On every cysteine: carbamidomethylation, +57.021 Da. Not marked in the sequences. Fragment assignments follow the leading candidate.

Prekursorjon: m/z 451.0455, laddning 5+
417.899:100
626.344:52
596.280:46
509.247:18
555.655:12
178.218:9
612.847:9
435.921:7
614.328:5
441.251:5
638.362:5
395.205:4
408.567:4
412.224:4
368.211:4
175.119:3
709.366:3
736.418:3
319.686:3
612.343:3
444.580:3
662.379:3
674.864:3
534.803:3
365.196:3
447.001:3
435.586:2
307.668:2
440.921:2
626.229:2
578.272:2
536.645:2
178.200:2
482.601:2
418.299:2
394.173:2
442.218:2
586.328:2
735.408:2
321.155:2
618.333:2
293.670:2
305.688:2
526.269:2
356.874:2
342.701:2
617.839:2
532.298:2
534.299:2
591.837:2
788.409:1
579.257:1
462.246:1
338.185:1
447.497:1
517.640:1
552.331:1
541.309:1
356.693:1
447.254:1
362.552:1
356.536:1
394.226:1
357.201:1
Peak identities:
mz,ion
175.12,y1
307.67,b5++
321.16,y2-NH3
338.19,y2
356.54,b9+++
356.87,b9+++ iso1
394.23,b10+++
395.21,y3
417.90,b11+++
447.25,b8-H2O++
482.60,b13+++
509.25,y5
526.27,b4-NH3
534.30,b9++
578.27,y6-H2O
579.26,y6-NH3
586.33,a5
596.28,y6
614.33,b5
617.84,b11-NH3++
626.34,b11++
638.36,internal PSLRP[+15.9949]A
674.86,b12++
709.37,y7
788.41,y8-H2O
Hits:
  KREEAPSLRP[+15.9949]APPPISGGGYR (moderate)
  KREEAP[+15.9949]SLRPAPPPISGGGYR (very low)

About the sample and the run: This sample is of Macaca mulatta origin. Experimental condition: material: depleted plasma; health: cortical injury of primary motor cortex; time: 14 days after injury (before second infusion). The sample was digested using trypsin. These are HCD spectra acquired on Orbitrap Fusion Lumos.